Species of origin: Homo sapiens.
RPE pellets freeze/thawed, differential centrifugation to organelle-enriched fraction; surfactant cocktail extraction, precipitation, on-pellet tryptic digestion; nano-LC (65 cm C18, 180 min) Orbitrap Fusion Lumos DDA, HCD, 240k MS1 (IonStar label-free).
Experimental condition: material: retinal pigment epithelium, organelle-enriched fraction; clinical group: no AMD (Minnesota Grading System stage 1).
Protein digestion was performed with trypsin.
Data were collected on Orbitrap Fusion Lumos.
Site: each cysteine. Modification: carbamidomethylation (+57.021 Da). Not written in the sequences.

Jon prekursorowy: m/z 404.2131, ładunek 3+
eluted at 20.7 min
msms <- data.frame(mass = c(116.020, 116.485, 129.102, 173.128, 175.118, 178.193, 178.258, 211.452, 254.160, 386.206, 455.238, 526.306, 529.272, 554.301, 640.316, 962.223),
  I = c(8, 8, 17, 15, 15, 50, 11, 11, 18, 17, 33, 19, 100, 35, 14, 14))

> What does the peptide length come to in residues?
Length: 11 residues.

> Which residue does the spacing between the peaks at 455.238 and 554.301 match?
The gap comes to 99.063. The residue that fits is valine (V), residue mass 99.068.

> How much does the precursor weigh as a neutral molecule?
A neutral mass of 1209.617 Da follows from (m/z − 1.00728) × 3.

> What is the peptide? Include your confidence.
RPNSVQPGAER
Certainty: 0.99

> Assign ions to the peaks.
m/z 175.118: y1 +R
m/z 529.272: y5
m/z 254.160: b2 +RP
m/z 455.238: b4 +NS
m/z 554.301: b5 +V
m/z 526.306: a5

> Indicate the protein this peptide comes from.
Chondroitin sulfate synthase 2 (CHPF, Q8IZ52), residues 61 to 71.

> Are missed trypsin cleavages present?
No, none.

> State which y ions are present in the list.
y1 and y5.

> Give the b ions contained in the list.
b2, b4 and b5.